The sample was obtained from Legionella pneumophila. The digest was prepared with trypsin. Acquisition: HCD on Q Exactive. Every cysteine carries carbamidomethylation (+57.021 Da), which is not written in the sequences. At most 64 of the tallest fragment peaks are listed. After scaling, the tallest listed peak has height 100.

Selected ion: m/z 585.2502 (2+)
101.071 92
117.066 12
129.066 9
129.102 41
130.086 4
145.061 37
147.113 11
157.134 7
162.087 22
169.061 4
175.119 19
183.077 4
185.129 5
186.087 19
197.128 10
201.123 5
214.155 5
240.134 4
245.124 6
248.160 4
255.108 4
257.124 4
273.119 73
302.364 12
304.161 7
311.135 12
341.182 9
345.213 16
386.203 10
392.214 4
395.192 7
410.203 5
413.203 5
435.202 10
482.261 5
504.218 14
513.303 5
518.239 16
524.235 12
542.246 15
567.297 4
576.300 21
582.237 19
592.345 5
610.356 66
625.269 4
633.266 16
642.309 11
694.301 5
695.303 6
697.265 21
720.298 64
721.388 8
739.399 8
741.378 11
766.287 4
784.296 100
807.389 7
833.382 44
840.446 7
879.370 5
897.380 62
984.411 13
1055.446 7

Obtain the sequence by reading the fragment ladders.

In neutral form, the 2+ precursor at m/z 585.2502 has a mass of 1168.486 Da.

The y-ion series, read from the C-terminus, with a start of 19.018 (water plus a proton):
y1 175.119: +156.101 = R
y2 304.161: +129.042 = E
y3 435.202: +131.041 = M
y4 582.237: +147.035 = M(+15.99)
y5 697.265: +115.028 = D
y6 784.296: +87.031 = S
y7 897.380: +113.084 = L/I
Final y -> MH+: 272.11 = a gap of unknown composition

b fragments, read from the N-terminus, starting with one proton (1.007):
b2 145.061: +144.054 = a gap, perhaps G + S
b3 273.119: +128.058 = Q
b4 386.203: +113.084 = L/I

From these steps alone: [144.054]QLSDM[+15.9949]MER. I and L are not distinguished.

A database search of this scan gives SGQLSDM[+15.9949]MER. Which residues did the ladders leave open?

144.054: SG, 144.053 by calculation
Total: 1168.485 Da calculated, 1168.486 Da from the precursor.

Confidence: probable, 90%
Competing matches: SGQLSDMM[+15.9949]ER, unlikely, 5%
Identified fragments (top candidate): 101.071 [immonium Q], 117.066 [a2], 145.061 [b2], 175.119 [y1], 245.124 [a3], 255.108 [b3-H2O], 273.119 [b3], 304.161 [y2], 386.203 [b4], 435.202 [y3], 504.218 [y8-H2O²⁺], 518.239 [y4-CH4SO], 582.237 [y4], 633.266 [y5-CH4SO], 697.265 [y5], 720.298 [y6-CH4SO], 766.287 [y6-H2O], 784.296 [y6], 833.382 [y7-CH4SO], 879.370 [y7-H2O], 897.380 [y7]